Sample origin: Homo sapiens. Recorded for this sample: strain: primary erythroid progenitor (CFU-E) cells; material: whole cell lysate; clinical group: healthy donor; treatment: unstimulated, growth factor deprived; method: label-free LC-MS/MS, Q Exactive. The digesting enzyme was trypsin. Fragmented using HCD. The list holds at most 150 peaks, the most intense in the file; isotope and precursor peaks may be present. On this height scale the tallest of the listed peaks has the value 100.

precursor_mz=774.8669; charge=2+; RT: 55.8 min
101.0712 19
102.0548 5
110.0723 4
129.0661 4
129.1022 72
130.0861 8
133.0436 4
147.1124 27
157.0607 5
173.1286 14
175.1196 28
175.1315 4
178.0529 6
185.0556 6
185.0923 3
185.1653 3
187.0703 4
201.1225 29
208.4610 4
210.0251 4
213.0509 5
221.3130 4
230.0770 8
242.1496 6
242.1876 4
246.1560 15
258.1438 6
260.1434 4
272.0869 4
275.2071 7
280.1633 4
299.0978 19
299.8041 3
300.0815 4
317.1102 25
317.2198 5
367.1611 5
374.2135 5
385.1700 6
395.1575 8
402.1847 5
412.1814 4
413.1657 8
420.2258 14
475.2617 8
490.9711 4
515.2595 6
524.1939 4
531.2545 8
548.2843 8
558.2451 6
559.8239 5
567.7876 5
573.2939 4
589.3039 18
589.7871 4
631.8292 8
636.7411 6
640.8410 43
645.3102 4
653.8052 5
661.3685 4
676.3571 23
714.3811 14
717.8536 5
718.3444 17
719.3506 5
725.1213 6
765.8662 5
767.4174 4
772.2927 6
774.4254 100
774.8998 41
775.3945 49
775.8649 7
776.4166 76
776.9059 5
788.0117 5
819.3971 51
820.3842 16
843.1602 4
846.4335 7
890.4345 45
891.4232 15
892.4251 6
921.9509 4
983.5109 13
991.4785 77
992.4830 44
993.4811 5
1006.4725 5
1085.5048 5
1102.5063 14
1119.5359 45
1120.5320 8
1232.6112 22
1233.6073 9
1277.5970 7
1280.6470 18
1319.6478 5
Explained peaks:
- y1, 175.12
- y2, 246.16
- y3, 374.21
- y4, 475.26
- y5, 589.30
- y6, 718.34
- y7, 819.40
- y8, 890.43
- y9, 991.48
- y10, 1119.54
- y11, 1232.61
- y12, 1319.65
- y13²⁺, 717.85
- b2, 230.08
- b3, 317.11
- b5, 558.25
- y10-NH3, 1102.51
- b2-NH3, 213.05
- b3-H2O, 299.10
- b3-NH3, 300.08
- b4-H2O, 412.18
- b4-NH3, 413.17
- precursor-H2O²⁺, 765.87
- int SL-CO, 173.13
- int SL, 201.12
- int LQ, 242.15
- immonium Q, 101.07
- immonium E, 102.05
- y6 isotope, 719.35
- y9 isotope, 992.48
- y9 2nd isotope, 993.48
- y10 isotope, 1120.53
- y11 isotope, 1233.61
Suggested sequence: NN[+0.9840]SLQTATENTQAR (confidence 75%); alternatively N[+0.9840]NSLQTATENTQAR (confidence 25%)
Localization is not certain.
Source protein: FK506-binding protein 15 (FKBP15, Q5T1M5)
Location: 617-630
Species: Homo sapiens
Measured neutral mass: 1547.719 Da